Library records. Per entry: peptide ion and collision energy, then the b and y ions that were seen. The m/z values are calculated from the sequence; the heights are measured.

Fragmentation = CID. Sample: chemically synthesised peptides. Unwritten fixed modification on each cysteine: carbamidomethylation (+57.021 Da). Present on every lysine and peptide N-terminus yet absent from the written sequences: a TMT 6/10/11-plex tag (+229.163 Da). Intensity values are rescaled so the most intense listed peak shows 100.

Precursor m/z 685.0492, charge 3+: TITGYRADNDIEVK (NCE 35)
331.2179 4 b1
359.2390 2 y4^2
376.2757 18 y1
416.7525 1 y5^2
444.3019 4 b2
461.2714 5 b6^2
475.3441 15 y2
545.3496 7 b3
554.3034 50 b8^2
602.3711 3 b4
604.3867 9 y3
611.3249 9 b9^2
644.8566 6 y9^2
668.8384 100 b10^2
717.4708 40 y4
725.3804 4 b11^2
726.3882 1 y10^2
754.8990 1 y11^2
765.4344 4 b5
789.9017 28 b12^2
805.4228 9 y12^2
832.4977 5 y5
839.4359 7 b13^2
861.9648 14 y13^2
946.5406 21 y6
1132.6047 3 y8

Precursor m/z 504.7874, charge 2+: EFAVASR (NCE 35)
175.1190 28 y1
262.1510 4 y2
333.1881 7 y3
359.2128 44 b1
432.2565 10 y4
506.2812 1 b2
577.3184 61 b3
650.3621 66 y6
676.3867 100 b4
747.4238 92 b5
834.4559 51 b6

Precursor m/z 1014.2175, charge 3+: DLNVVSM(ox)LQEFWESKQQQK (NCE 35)
572.3242 100 b3
602.8743 100 y6^2
671.3926 100 b4
760.4515 100 y4
770.4610 100 b5
833.9695 100 y9^2
1136.0958 100 y14^2
1185.6300 50 y15^2
1204.7413 50 y6
1333.7839 100 y7
1374.7136 50 b10

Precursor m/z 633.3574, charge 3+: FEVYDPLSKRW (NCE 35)
506.2812 1 b2
508.3161 100 y6^2
605.3496 1 b3
883.4399 42 b5